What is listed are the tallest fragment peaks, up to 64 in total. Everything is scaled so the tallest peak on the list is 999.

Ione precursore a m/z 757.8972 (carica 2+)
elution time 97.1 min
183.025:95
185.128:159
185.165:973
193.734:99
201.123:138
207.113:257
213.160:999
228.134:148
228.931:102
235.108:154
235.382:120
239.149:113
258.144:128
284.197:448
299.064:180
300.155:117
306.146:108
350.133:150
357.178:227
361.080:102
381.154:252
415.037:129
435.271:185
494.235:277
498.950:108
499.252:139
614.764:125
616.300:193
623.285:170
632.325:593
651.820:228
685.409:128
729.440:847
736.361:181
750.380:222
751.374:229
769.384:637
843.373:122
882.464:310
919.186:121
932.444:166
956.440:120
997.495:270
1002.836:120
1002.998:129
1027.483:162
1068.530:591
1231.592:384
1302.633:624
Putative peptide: VLAYADLHGADLEK (confidence 0.99)
Error: +1.4 ppm
Matched intensity: 65%
Bond coverage: 7 of 13
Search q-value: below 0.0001
Organism: Chlorobaculum tepidum
Observed mass: 1513.780 Da
Stretches of unproven order: V1-L2, G9-K14
Interpreted peaks:
183.025:95 unassigned
185.128:159 int(LA)
185.165:973 a2
193.734:99 unassigned
201.123:138 unassigned
207.113:257 int(AY-CO)
213.160:999 b2
228.134:148 unassigned
228.931:102 unassigned
235.108:154 int(AY)
235.382:120 unassigned
239.149:113 unassigned
258.144:128 y2-H2O
284.197:448 b3
299.064:180 unassigned
300.155:117 int(ADL)
306.146:108 int(AYA)
350.133:150 int(YAD)
357.178:227 int(GADL)
361.080:102 unassigned
381.154:252 int(HGAD)
415.037:129 unassigned
435.271:185 unassigned
494.235:277 unassigned
498.950:108 unassigned
499.252:139 y9 2+
614.764:125 unassigned
616.300:193 y11 2+
623.285:170 unassigned
632.325:593 y6
651.820:228 y12 2+
685.409:128 unassigned
729.440:847 unassigned
736.361:181 unassigned
750.380:222 unassigned
751.374:229 y7-H2O
769.384:637 y7
843.373:122 unassigned
882.464:310 y8
919.186:121 unassigned
932.444:166 unassigned
956.440:120 unassigned
997.495:270 y9
1002.836:120 unassigned
1002.998:129 unassigned
1027.483:162 unassigned
1068.530:591 y10
1231.592:384 y11
1302.633:624 y12

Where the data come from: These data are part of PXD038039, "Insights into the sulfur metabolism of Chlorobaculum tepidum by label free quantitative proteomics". Origin (species): Chlorobaculum tepidum TLS. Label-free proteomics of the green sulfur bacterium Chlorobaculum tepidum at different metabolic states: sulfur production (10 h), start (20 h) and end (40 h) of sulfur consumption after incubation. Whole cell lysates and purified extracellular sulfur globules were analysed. The sample: material: whole cell lysate; time: 40 hours post incubation. The digestion used trypsin. Fragmentation was done with HCD.